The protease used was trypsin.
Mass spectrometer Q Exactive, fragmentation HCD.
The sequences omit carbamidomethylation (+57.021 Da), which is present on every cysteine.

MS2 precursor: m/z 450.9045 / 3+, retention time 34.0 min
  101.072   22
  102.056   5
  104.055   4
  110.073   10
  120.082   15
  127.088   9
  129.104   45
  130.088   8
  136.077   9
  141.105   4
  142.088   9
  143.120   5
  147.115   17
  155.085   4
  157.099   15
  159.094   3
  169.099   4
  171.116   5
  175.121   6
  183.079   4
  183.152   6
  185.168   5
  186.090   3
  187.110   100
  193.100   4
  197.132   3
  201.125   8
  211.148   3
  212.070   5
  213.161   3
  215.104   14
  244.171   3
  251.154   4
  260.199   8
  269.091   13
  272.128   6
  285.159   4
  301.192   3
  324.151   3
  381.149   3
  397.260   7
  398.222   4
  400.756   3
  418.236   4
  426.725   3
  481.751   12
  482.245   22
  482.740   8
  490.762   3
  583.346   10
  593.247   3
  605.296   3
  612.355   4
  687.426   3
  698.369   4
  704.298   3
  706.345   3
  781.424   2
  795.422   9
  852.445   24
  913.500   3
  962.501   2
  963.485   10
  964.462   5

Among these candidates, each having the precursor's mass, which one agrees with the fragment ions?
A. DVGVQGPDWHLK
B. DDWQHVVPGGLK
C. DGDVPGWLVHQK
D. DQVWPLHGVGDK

Select A (DVGVQGPDWHLK). Matched b and y ions stand at 10 for A, 2 for B, 1 for C and 2 for D.

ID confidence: 99%
Ion assignments:
ion	m/z
Q immonium	101.07
H immonium	110.07
int. GP-CO	127.09
y1-H2O	129.10
y1-NH3	130.09
y1	147.12
int. GP	155.09
int. VG	157.10
W immonium	159.09
int. QG	186.09
a2	187.11
b2	215.10
int. HL	251.15
y2	260.20
b3	272.13
int. GVQ	285.16
int. WH	324.15
y3	397.26
y6^2+	398.22
y7^2+	426.73
y8-H2O^2+	481.75
y8-NH3^2+	482.25
y8^2+	490.76
y4	583.35
y5	698.37
y6	795.42
y7	852.45
y8-H2O	962.50
y8-NH3	963.49